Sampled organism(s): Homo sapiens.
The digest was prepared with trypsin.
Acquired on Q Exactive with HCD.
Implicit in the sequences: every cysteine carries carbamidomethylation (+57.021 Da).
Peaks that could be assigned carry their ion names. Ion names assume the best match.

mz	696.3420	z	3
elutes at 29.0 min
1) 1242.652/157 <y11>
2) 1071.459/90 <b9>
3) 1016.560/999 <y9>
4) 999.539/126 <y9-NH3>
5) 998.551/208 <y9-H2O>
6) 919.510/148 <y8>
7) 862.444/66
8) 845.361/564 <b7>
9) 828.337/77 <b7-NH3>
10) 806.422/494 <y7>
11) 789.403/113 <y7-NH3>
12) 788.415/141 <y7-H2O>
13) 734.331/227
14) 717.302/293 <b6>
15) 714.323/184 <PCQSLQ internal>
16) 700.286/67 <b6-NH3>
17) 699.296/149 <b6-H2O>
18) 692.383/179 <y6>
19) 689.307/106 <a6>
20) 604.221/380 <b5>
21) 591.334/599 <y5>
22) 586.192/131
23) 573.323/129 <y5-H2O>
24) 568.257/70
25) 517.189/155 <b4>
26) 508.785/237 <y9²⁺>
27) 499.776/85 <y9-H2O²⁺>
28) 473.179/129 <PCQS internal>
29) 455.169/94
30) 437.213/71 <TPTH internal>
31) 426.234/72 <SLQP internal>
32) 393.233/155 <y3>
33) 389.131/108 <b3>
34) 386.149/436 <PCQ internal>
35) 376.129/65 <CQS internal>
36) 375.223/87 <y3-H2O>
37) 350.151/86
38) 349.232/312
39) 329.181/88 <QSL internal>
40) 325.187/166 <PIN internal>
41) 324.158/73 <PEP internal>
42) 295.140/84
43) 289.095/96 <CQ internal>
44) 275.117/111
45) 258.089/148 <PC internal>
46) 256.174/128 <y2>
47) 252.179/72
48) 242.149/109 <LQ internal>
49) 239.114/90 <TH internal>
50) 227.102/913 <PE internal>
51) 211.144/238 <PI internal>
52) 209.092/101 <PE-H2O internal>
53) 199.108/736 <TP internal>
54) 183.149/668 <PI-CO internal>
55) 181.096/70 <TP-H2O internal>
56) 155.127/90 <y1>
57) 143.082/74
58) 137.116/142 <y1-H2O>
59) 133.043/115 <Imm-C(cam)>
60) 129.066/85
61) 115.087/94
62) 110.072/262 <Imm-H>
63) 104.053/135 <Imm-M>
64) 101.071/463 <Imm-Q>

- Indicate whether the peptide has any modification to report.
  Yes, the peptide bears a heavy SILAC label on K18.

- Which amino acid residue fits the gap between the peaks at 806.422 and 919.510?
  Between the peaks lies a gap of 113.088, matching leucine or isoleucine (L/I), for which the residue mass is 113.084.

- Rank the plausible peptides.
  MPCQSLQPEPINTPTHTK(+8), high, 95%